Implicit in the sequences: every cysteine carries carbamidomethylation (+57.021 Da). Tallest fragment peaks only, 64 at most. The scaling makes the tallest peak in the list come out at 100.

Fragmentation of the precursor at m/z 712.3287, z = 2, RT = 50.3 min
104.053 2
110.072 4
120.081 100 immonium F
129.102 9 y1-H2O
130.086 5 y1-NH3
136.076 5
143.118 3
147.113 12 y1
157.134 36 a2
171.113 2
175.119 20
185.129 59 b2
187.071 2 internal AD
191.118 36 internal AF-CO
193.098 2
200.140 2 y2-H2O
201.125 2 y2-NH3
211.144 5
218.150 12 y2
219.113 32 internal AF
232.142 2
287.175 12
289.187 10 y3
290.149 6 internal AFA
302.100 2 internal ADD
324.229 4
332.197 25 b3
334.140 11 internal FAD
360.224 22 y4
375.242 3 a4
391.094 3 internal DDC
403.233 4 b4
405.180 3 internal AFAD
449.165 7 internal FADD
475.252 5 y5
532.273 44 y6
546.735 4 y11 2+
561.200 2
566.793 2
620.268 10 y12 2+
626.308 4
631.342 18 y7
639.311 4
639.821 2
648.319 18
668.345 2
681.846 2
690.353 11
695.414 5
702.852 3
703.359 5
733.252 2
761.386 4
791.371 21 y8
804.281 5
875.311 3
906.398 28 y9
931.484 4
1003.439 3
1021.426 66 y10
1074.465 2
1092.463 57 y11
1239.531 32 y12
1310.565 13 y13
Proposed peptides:
  IAFADDCVGDAAAK, secure
Formula: C60H94N16O22S; Precursor error: -1.5 ppm; Share of listed intensity explained: 83%; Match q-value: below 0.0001; Residues whose order the peaks leave open: none

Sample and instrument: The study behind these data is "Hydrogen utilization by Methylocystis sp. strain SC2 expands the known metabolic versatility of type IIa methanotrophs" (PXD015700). Sample from Methylocystis hydrogenophila. Enzymatic digestion was performed using trypsin. Source instrument: Q Exactive.